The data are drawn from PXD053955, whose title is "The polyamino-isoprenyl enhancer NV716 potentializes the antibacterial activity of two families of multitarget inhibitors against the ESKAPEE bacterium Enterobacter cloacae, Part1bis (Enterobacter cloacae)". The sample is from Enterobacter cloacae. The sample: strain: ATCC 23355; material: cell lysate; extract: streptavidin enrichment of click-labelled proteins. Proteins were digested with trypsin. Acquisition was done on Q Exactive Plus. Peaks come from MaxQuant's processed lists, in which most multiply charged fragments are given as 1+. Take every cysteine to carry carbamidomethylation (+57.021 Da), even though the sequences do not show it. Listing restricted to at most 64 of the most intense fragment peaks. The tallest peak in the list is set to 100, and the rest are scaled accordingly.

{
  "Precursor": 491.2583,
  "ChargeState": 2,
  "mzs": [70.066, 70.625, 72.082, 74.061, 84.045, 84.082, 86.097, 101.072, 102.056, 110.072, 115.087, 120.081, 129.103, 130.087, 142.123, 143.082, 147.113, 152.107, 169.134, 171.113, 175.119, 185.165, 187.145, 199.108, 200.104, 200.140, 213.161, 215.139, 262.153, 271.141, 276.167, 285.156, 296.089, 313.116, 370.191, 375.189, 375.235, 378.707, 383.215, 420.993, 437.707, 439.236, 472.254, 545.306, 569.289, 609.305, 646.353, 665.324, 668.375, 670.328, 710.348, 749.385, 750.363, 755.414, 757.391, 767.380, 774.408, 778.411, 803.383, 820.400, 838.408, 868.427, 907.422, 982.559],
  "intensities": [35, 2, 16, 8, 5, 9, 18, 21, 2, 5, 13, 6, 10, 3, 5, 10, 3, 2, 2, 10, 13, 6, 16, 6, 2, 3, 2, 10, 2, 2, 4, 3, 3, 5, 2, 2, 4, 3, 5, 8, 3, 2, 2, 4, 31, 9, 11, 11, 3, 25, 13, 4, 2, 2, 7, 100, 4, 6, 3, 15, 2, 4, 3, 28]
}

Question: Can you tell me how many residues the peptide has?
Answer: 9 residues.

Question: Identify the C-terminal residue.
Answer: It is arginine (R).

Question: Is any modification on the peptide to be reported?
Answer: Nope.

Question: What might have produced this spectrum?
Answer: LTPTGEAHR
Conf.: 99%

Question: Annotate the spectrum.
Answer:
y1: 175.12
y3: 383.22
y7: 767.38
y8: 868.43
b2: 215.14
y7-H2O^2+: 375.19
a2: 187.15
int. TP-CO: 171.11
int. TP: 199.11
imm(P): 70.07
imm(T): 74.06
imm(E-H2O): 84.05
imm(L/I): 86.10
imm(E): 102.06
imm(H): 110.07

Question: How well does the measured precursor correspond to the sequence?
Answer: With a calculated m/z of 491.2592, the error comes to -1.9 ppm.

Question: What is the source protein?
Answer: 2-oxoadipate dioxygenase/decarboxylase (HWQ14_16700, A0A7H8UGZ8), residues 352 to 360 (other genes whose proteins hold it: 1).

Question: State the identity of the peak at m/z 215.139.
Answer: The ion b2 gives the peak at m/z 215.139; it corresponds to the first 2 residues (LT), charge 1+.

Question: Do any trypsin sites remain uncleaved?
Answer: No.